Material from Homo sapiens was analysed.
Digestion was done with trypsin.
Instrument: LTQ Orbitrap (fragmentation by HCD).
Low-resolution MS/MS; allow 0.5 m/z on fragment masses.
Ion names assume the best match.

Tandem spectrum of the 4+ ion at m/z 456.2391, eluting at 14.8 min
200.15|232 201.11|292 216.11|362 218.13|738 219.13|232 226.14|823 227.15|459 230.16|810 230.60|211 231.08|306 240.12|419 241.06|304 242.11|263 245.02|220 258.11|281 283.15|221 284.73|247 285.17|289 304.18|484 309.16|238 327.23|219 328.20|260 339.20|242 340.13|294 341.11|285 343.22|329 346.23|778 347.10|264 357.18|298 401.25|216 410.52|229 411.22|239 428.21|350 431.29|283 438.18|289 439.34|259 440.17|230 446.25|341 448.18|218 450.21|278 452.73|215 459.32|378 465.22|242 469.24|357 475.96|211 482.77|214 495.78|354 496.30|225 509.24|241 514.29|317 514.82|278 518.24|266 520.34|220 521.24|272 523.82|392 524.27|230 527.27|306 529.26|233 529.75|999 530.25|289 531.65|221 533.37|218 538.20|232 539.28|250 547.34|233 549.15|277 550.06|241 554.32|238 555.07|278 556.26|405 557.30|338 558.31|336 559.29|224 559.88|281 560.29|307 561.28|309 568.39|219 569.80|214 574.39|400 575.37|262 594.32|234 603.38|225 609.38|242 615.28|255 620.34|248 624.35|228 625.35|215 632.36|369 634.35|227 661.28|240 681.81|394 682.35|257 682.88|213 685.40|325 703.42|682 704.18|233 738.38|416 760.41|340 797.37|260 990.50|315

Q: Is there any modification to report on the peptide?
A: No.

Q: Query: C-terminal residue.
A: R (arginine).

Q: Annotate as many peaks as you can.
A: 304.18 y2+, 561.28 y4+, 632.36 y5+, 760.41 y6+, 990.50 y8+, 495.78 y8++, 560.29 y9++, 624.35 y10++, 681.81 y11++, 738.38 y12++, 201.11 b2-H2O+

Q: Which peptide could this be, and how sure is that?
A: FAQIDEKTEKAKEER
Estimated confidence: 99%